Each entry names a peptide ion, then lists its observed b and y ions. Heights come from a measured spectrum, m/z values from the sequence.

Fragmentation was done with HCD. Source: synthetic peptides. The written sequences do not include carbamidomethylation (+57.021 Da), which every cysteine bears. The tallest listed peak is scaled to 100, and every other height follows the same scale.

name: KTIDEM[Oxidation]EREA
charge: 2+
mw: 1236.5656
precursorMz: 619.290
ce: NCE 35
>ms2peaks
- 230.150(37.5) b2
- 343.234(14.1) b3
- 375.199(31.9) y3
- 458.261(15.6) b4
- 504.241(18.6) y4
- 510.245(9.2) b8²⁺
- 651.277(20.2) y5
- 780.319(64.5) y6
- 895.346(100.0) y7
- 1008.430(78.2) y8
- 1109.478(89.5) y9

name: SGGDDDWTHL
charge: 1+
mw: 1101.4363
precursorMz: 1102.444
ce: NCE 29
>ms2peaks
- 269.161(100.0) y2
- 317.109(1.8) b4
- 370.208(45.3) y3
- 432.136(4.6) b5
- 547.163(13.5) b6
- 556.288(21.8) y4
- 671.315(14.1) y5
- 733.242(9.9) b7
- 786.342(12.1) y6
- 834.290(15.8) b8
- 958.390(6.1) y8
- 971.349(40.4) b9

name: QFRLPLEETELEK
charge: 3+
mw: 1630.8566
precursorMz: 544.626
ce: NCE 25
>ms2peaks
- 147.113(6.9) y1
- 273.163(1.7) b4²⁺
- 276.155(5.3) y2
- 310.169(3.6) y5²⁺
- 321.690(15.2) b5²⁺
- 374.690(1.6) y6²⁺
- 378.232(7.7) b6²⁺
- 389.239(7.5) y3
- 432.235(0.6) b3
- 439.211(2.0) y7²⁺
- 442.753(6.6) b7²⁺
- 507.274(3.5) b8²⁺
- 518.282(7.9) y4
- 545.319(100.0) b4
- 557.798(0.7) b9²⁺
- 619.330(26.5) y5
- 622.320(1.7) b10²⁺
- 678.862(12.8) b11²⁺
- 678.872(12.8) y11²⁺
- 743.383(2.3) b12²⁺
- 748.372(40.6) y6
- 752.406(10.8) y12²⁺
- 755.456(6.8) b6
- 877.415(45.9) y7
- 884.499(2.9) b7
- 990.499(5.7) y8
- 1013.541(1.6) b8

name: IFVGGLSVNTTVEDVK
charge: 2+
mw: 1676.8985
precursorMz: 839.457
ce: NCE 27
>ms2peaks
- 147.113(6.8) y1
- 246.181(9.9) y2
- 261.160(100.0) b2
- 360.228(12.8) b3
- 361.208(5.3) y3
- 417.250(6.0) b4
- 474.271(17.7) b5
- 490.251(13.8) y4
- 587.355(11.0) b6
- 589.319(6.9) y5
- 602.825(0.9) y11²⁺
- 631.335(1.1) y12²⁺
- 659.846(3.6) y13²⁺
- 674.387(3.3) b7
- 690.367(8.7) y6
- 709.380(28.0) y14²⁺
- 773.456(1.6) b8
- 782.914(6.9) y15²⁺
- 791.415(10.5) y7
- 905.457(38.6) y8
- 988.546(0.9) b10
- 1004.526(22.7) y9
- 1089.594(0.4) b11
- 1091.558(70.8) y10
- 1188.662(0.5) b12
- 1204.642(12.8) y11
- 1261.663(18.2) y12
- 1318.685(65.3) y13
- 1417.753(30.9) y14
- 1432.732(1.1) b14
- 1531.800(0.4) b15
- 1564.822(1.5) y15

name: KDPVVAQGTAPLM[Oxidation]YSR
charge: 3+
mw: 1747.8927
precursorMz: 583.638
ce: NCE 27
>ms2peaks
- 175.119(1.5) y1
- 244.129(6.4) b2
- 262.151(1.7) y2
- 305.682(6.5) b6²⁺
- 369.711(3.6) b7²⁺
- 391.697(66.0) y6²⁺
- 398.222(5.7) b8²⁺
- 425.214(5.1) y3
- 427.215(13.1) y7²⁺
- 440.250(11.4) b4
- 448.745(6.5) b9²⁺
- 484.264(2.1) b10²⁺
- 506.250(1.7) y9²⁺
- 532.790(1.2) b11²⁺
- 539.319(24.6) b5
- 570.279(1.3) y10²⁺
- 572.250(10.7) y4
- 610.356(15.2) b6
- 685.334(7.9) y5
- 738.414(9.4) b7
- 744.382(6.4) b14²⁺
- 753.393(1.7) y14²⁺
- 782.387(100.0) y6
- 795.436(7.8) b8
- 853.424(15.1) y7
- 896.484(7.9) b9
- 954.471(4.6) y8
- 967.521(13.5) b10
- 1011.493(12.7) y9
- 1139.551(1.1) y10

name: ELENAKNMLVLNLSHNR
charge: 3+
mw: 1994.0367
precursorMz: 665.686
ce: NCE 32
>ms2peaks
- 175.119(13.8) y1
- 213.614(3.9) y3²⁺
- 243.134(16.6) b2
- 257.130(3.7) y4²⁺
- 289.162(10.3) y2
- 313.672(9.8) y5²⁺
- 370.694(14.6) y6²⁺
- 372.177(3.8) b3
- 426.221(30.8) y3
- 427.236(29.2) y7²⁺
- 465.721(4.9) b8²⁺
- 476.770(9.6) y8²⁺
- 513.253(100.0) y4
- 557.257(11.8) b5
- 626.337(50.8) y5
- 655.854(3.6) y11²⁺
- 685.352(3.7) b6
- 685.361(3.7) b12²⁺
- 719.901(8.7) y12²⁺
- 740.380(99.7) y6
- 755.420(4.6) y13²⁺
- 799.394(16.1) b7
- 812.441(7.7) y14²⁺
- 853.464(93.2) y7
- 876.962(17.6) y15²⁺
- 930.435(30.3) b8
- 952.532(39.9) y8
- 1043.519(27.4) b9
- 1065.616(4.8) y9
- 1142.587(13.5) b10

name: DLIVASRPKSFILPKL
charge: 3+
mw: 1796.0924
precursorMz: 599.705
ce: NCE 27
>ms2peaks
- 132.102(2.1) y1
- 229.118(39.4) b2
- 260.197(2.2) y2
- 342.202(24.8) b3
- 357.250(21.2) y3
- 441.271(5.2) b4
- 470.334(2.8) y4
- 512.308(2.1) b5
- 521.837(0.9) y9²⁺
- 534.314(1.1) b10²⁺
- 599.887(25.9) y10²⁺
- 607.848(0.7) b11²⁺
- 643.403(9.7) y11²⁺
- 664.390(1.1) b12²⁺
- 678.922(47.8) y12²⁺
- 720.932(4.5) b13²⁺
- 728.456(100.0) y13²⁺
- 755.441(2.7) b7
- 769.459(0.8) b14²⁺
- 784.998(43.3) y14²⁺
- 817.518(0.8) y7
- 833.506(1.9) b15²⁺
- 1042.666(0.9) y9

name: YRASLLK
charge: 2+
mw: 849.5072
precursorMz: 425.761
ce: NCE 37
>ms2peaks
- 147.113(52.7) y1
- 239.624(2.3) b4²⁺
- 260.197(9.5) y2
- 320.172(11.0) b2
- 373.281(0.4) y3
- 391.209(4.1) b3
- 460.313(0.6) y4
- 478.241(62.8) b4
- 531.350(1.9) y5
- 591.325(100.0) b5
- 687.451(0.4) y6
- 704.409(15.7) b6

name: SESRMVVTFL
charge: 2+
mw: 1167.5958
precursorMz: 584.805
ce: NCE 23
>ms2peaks
- 132.102(14.5) y1
- 217.082(3.9) b2
- 279.170(65.8) y2
- 380.218(20.8) y3
- 395.200(2.7) b7²⁺
- 445.724(18.8) b8²⁺
- 479.286(4.0) y4
- 519.258(16.4) b9²⁺
- 591.255(2.3) b5
- 690.324(22.1) b6
- 789.392(69.3) b7
- 890.440(100.0) b8
- 952.528(8.9) y8
- 1037.508(39.9) b9

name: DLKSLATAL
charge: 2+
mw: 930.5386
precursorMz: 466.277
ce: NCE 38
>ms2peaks
- 132.102(100.0) y1
- 357.213(40.3) b3
- 408.763(4.8) y8²⁺
- 444.245(16.2) b4
- 557.329(18.0) b5
- 800.451(11.1) b8

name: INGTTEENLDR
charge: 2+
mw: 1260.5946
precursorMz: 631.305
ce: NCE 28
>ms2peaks
- 175.119(21.4) y1
- 228.134(47.2) b2
- 285.156(16.2) b3
- 290.146(11.6) y2
- 386.203(6.0) b4
- 403.230(7.8) y3
- 438.707(6.1) y7²⁺
- 489.230(2.6) y8²⁺
- 517.273(24.7) y4
- 517.741(2.2) y9²⁺
- 574.763(10.3) y10²⁺
- 616.294(0.8) b6
- 646.315(35.4) y5
- 745.336(0.7) b7
- 775.358(43.4) y6
- 859.379(2.4) b8
- 876.406(85.0) y7
- 972.463(1.0) b9
- 977.453(22.1) y8
- 1034.475(100.0) y9
- 1087.490(1.1) b10
- 1148.518(35.6) y10

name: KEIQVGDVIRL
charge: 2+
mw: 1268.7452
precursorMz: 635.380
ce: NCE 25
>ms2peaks
- 132.102(2.0) y1
- 258.145(17.1) b2
- 288.203(10.8) y2
- 371.229(37.3) b3
- 401.287(7.2) y3
- 450.269(2.2) y8²⁺
- 499.287(11.9) b4
- 500.355(42.0) y4
- 506.811(6.0) y9²⁺
- 569.833(23.5) b10²⁺
- 598.356(33.9) b5
- 615.382(8.8) y5
- 655.377(3.8) b6
- 672.404(100.0) y6
- 770.404(23.3) b7
- 771.472(55.5) y7
- 869.473(3.9) b8
- 899.531(48.7) y8
- 982.557(3.7) b9
- 1012.615(58.5) y9
- 1141.658(38.3) y10

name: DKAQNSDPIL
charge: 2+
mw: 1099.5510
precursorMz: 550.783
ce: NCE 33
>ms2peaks
- 132.102(44.4) y1
- 244.129(13.1) b2
- 245.186(9.4) y2
- 279.138(2.8) b5²⁺
- 315.166(5.1) b3
- 322.654(2.7) b6²⁺
- 342.239(19.2) y3
- 380.167(32.0) b7²⁺
- 428.693(17.3) b8²⁺
- 443.225(6.1) b4
- 457.266(1.8) y4
- 485.235(1.7) b9²⁺
- 557.268(10.4) b5
- 644.300(10.5) b6
- 759.327(100.0) b7
- 856.380(14.0) b8
- 969.464(12.3) b9

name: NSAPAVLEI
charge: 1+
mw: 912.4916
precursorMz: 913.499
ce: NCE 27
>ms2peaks
- 202.082(14.7) b2
- 261.145(3.2) y2
- 273.119(19.3) b3
- 370.172(5.2) b4
- 374.229(4.9) y3
- 441.209(18.6) b5
- 473.297(4.1) y4
- 540.278(37.2) b6
- 641.387(100.0) y6
- 653.362(24.2) b7
- 712.424(9.5) y7
- 782.404(12.7) b8